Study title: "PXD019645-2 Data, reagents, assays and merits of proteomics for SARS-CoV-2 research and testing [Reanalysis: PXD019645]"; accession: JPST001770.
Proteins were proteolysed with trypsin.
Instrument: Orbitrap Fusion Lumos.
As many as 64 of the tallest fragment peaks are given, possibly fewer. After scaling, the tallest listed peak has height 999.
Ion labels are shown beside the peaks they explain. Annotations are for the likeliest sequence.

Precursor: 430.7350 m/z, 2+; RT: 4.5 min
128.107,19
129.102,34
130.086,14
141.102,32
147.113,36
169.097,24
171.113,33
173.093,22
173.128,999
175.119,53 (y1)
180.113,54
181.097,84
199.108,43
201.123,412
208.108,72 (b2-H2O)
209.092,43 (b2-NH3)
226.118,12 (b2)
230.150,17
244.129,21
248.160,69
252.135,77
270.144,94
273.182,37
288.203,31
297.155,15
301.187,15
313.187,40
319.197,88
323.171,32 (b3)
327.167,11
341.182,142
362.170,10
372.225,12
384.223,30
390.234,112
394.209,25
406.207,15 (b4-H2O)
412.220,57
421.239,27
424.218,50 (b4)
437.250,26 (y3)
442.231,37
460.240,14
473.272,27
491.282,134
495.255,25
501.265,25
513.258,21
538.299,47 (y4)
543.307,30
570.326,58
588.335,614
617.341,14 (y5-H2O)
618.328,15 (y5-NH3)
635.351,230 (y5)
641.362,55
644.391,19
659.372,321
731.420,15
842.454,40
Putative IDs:
1) QPPTYVR, probable
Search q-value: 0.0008